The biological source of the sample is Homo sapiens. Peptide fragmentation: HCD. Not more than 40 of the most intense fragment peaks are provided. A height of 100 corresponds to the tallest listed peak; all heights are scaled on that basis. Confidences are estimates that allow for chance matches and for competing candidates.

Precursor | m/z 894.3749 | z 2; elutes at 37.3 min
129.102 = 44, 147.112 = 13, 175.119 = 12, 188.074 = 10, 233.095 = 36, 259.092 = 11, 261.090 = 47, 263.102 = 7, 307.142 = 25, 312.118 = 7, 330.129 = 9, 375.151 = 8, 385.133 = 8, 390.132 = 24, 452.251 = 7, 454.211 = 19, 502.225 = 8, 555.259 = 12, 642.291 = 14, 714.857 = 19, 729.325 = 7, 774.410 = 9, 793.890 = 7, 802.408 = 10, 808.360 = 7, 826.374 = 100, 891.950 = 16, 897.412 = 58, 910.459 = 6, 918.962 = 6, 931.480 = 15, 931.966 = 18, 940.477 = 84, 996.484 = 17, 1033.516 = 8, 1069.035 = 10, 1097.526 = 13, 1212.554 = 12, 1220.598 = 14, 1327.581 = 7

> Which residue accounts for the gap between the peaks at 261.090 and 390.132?
A residue mass of 129.043, that of glutamate (E), matches the observed gap of 129.042.

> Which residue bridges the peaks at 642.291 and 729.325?
The step is 87.034; serine (S) has residue mass 87.032 and matches it.

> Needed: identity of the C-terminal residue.
That is lysine (K).

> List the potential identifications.
MEEADDTVAPSSTFC(+57.02)K
Conf.: 99%

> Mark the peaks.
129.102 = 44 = y1-18, 147.112 = 13 = y1, 175.119 = 12 = unassigned, 188.074 = 10 = unassigned, 233.095 = 36 = a2, 259.092 = 11 = internal EE, 261.090 = 47 = b2, 263.102 = 7 = unassigned, 307.142 = 25 = y2, 312.118 = 7 = internal EEA-18, 330.129 = 9 = internal EEA, 375.151 = 8 = unassigned, 385.133 = 8 = unassigned, 390.132 = 24 = b3, 452.251 = 7 = unassigned, 454.211 = 19 = y3, 502.225 = 8 = unassigned, 555.259 = 12 = y4, 642.291 = 14 = y5, 714.857 = 19 = unassigned, 729.325 = 7 = y6, 774.410 = 9 = unassigned, 793.890 = 7 = unassigned, 802.408 = 10 = unassigned, 808.360 = 7 = y7-18, 826.374 = 100 = y7, 891.950 = 16 = unassigned, 897.412 = 58 = y8, 910.459 = 6 = unassigned, 918.962 = 6 = unassigned, 931.480 = 15 = unassigned, 931.966 = 18 = unassigned, 940.477 = 84 = unassigned, 996.484 = 17 = y9, 1033.516 = 8 = unassigned, 1069.035 = 10 = unassigned, 1097.526 = 13 = y10, 1212.554 = 12 = y11, 1220.598 = 14 = unassigned, 1327.581 = 7 = y12

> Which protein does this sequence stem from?
Beta-arrestin-1 (ARRB1, P49407), residues 255 to 270.

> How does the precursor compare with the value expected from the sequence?
Against the calculated m/z of 894.3768, the error is -2.1 ppm.

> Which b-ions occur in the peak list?
b2 and b3.

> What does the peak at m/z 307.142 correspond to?
m/z 307.142: y2, the last 2 residues (CK), charge 1+.